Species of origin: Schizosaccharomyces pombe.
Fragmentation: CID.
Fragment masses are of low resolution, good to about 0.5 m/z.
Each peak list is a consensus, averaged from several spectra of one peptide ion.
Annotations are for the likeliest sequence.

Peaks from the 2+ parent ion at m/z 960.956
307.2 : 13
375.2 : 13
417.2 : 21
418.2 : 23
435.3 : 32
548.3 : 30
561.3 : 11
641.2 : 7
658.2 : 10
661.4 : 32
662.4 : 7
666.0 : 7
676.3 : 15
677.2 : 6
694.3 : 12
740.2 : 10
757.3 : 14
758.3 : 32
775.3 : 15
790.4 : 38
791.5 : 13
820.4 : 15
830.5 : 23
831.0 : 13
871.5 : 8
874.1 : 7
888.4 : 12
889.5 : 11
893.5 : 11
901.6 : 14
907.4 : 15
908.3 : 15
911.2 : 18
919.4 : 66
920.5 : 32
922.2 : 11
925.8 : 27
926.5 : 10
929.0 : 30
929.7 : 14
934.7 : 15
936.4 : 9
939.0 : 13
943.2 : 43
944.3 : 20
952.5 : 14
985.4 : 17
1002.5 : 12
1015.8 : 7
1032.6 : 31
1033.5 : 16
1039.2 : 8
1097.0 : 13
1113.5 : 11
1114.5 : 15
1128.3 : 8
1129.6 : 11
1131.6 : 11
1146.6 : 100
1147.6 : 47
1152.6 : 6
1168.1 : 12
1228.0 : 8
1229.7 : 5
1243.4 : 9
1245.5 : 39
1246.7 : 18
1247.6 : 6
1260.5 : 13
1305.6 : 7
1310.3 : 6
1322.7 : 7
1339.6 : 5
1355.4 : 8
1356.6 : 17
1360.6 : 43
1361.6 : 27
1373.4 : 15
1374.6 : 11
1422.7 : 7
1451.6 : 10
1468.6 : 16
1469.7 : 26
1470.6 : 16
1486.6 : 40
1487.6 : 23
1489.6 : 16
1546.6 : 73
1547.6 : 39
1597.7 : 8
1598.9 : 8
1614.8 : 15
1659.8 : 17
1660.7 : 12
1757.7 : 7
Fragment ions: y2 +C[Carbamidomethyl]K at 307.2; y3 +Q at 435.3; y4 +I at 548.3; y5 +L at 661.4; y6 +E at 790.4; y7 +E at 919.4; y8 +L at 1032.6; y9 +N at 1146.6; y10 +V at 1245.5; y11 +D at 1360.6; y12 +E at 1489.6; y13 +G at 1546.6; y14 +L at 1659.8; y14++ at 830.5; b3 +M[Oxidation]NL at 375.2; b5 +GE at 561.3; b6 +D at 676.3; b7 +V at 775.3; b9 +NL at 1002.5; b10 +E at 1131.6; b11 +E at 1260.5; b13 +LI at 1486.6; b14 +Q at 1614.8; y3-H2O at 417.2; y3-NH3 at 418.2; y9-NH3 at 1129.6; b6-H2O at 658.2; b7-H2O at 757.3; b7-NH3 at 758.3; b9-NH3 at 985.4; b10-H2O at 1113.5; b10-NH3 at 1114.5; b11-NH3 at 1243.4; b12-NH3 at 1356.6; b13-H2O at 1468.6; b13-NH3 at 1469.7; b14-NH3 at 1597.7; b15-NH3 at 1757.7; y5 iso1 at 662.4; b6 iso1 at 677.2; y6 iso1 at 791.5; y7 iso1 at 920.5; y8 iso1 at 1033.5; y9 iso1 at 1147.6; y10 iso1 at 1246.7; y11 iso1 at 1361.6; b13-NH3 iso1 at 1470.6; b13 iso1 at 1487.6; y13 iso1 at 1547.6; y14 iso1 at 1660.7
Sequence: M[Oxidation]NLGEDVNLEELIQC[Carbamidomethyl]K (0.99)
Mods: oxidation on M1 and carbamidomethylation on C15
Calculated mass: 1919.8969 Da
Matched intensity: 69%
From protein: 26S proteasome regulatory subunit 4 homolog (mts2, P36612)
Protein positions: 379-394